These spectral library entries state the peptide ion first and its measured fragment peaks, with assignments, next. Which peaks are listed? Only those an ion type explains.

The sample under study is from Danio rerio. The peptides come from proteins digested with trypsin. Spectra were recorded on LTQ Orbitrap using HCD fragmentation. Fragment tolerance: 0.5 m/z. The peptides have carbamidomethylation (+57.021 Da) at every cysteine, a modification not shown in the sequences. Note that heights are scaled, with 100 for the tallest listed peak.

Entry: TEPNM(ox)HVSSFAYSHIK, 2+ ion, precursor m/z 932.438
mz[817.49] = 100.00 <y14 2+>
mz[1039.51] = 24.43 <y9>
mz[647.12] = 15.64 <y5>
mz[873.05] = 12.45 <y15-H2O 2+>
mz[484.23] = 12.37 <y4>
mz[1275.50] = 12.02 <y11>
mz[1040.54] = 11.62 <y9 isotope>
mz[726.27] = 10.24 <b6>
mz[260.18] = 9.20 <y2>
mz[1138.51] = 7.24 <y10>
mz[1139.61] = 5.86 <y10 isotope>
mz[1128.50] = 4.95 <b10-H2O>
mz[466.19] = 4.49 <y4-H2O>
mz[231.15] = 4.01 <b2>
mz[1258.47] = 3.71 <y11-NH3>
Est. probability: 99%

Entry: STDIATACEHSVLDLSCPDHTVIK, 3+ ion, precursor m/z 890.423
mz[1127.30] = 100.00 <y20 2+>
mz[304.15] = 51.61 <b3>
mz[809.46] = 24.06 <y7>
mz[161.06] = 23.28 <a2>
mz[286.14] = 22.23 <b3-H2O>
mz[597.39] = 20.64 <y5>
mz[699.36] = 20.36 <y12 2+>
mz[1284.59] = 20.15 <y11>
mz[643.07] = 18.95 <y11 2+>
mz[970.52] = 18.66 <b18-H2O 2+>
mz[1082.75] = 16.78 <y19-H2O 2+>
mz[810.46] = 16.00 <y7 isotope>
mz[417.06] = 13.54 <b4>
mz[189.14] = 12.63 <b2>
mz[1285.60] = 10.51 <y11 isotope>
mz[460.37] = 10.49 <y4>
mz[1174.74] = 10.14 <y21-H2O 2+>
mz[628.02] = 9.01 <b12-H2O 2+>
mz[171.13] = 8.16 <b2-H2O>
mz[1397.73] = 7.43 <y12>
mz[969.62] = 7.33 <y8>
mz[260.24] = 7.31 <y2>
Est. probability: 99%

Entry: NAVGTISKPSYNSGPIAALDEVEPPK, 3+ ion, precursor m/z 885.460
mz[341.12] = 100.00 <y3>
mz[997.48] = 39.53 <y9>
mz[1185.82] = 39.50 <y23 2+>
mz[1068.52] = 38.97 <y10>
mz[186.13] = 33.29 <b2>
mz[285.17] = 33.23 <b3>
mz[998.51] = 28.05 <y9 isotope>
mz[926.46] = 27.48 <y8>
mz[1069.58] = 26.57 <y10 isotope>
mz[158.14] = 25.80 <a2>
mz[244.16] = 18.61 <y2>
mz[1106.80] = 16.71 <y21 2+>
mz[942.93] = 14.86 <y18 2+>
mz[813.41] = 13.11 <y7>
mz[1050.20] = 13.02 <y20 2+>
mz[1157.81] = 12.12 <b23 2+>
mz[226.22] = 12.01 <y2-H2O>
mz[728.35] = 11.48 <b15-H2O 2+>
mz[538.37] = 10.05 <b6-H2O>
mz[754.41] = 10.01 <b8-NH3>
mz[136.08] = 8.69 <immonium Y>
mz[927.57] = 8.32 <y8 isotope>
mz[1319.57] = 7.14 <b13>
mz[453.36] = 6.94 <y4-NH3>
mz[1278.60] = 6.80 <y12>
mz[425.30] = 6.09 <b5-H2O>
Est. probability: 99%

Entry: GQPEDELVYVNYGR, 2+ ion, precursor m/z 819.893
mz[771.37] = 100.00 <y6>
mz[1453.67] = 77.25 <y12>
mz[870.36] = 53.22 <y7>
mz[727.53] = 52.25 <y12 2+>
mz[983.57] = 38.92 <y8>
mz[1227.58] = 38.23 <y10>
mz[509.28] = 34.57 <y4>
mz[1454.66] = 32.52 <y12 isotope>
mz[772.42] = 28.81 <y6 isotope>
mz[871.44] = 27.17 <y7 isotope>
mz[186.09] = 25.93 <b2>
mz[1112.51] = 25.44 <y9 or b10-H2O>
mz[169.02] = 25.29 <b2-NH3>
mz[608.26] = 24.34 <y5>
mz[1228.61] = 20.73 <y10 isotope>
mz[1356.64] = 18.92 <y11>
mz[136.15] = 16.76 <immonium Y>
mz[984.49] = 12.79 <y8 isotope>
mz[638.10] = 9.60 <b6-H2O>
Est. probability: 99%